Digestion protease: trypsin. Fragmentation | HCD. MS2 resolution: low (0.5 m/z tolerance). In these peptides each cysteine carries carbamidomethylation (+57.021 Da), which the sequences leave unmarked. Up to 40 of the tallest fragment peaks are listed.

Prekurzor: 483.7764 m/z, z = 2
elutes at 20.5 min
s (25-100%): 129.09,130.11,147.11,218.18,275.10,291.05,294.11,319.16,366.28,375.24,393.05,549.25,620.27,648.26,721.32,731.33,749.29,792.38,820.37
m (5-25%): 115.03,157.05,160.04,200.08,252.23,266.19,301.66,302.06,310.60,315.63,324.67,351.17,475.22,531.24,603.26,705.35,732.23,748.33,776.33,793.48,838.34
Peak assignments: a1 129.09, y1 147.11, y2-H2O 200.08, y2 218.18, a2 266.19, b5^2+ 275.10, b2 294.11, y3-NH3 302.06, y3 319.16, b6^2+ 324.67, b3 351.17, b7^2+ 375.24, b5-H2O 531.24, b5 549.25, b6 648.26, b7-H2O 731.33, b7-H2O isotope 732.23, b7 749.29, b8 820.37
Proposed peptide: RHGPTVTAK (confidence 0.99)
Molecular formula: C41H71N15O12
Calculated mass: 965.5407 Da
Mass error: -2.5 ppm
Share of listed intensity explained: 50%
Bonds covered: 6 of 8
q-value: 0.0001
Precursor neutral mass: 965.538 Da
Order not shown by the fragments: R1-H2, P4-T5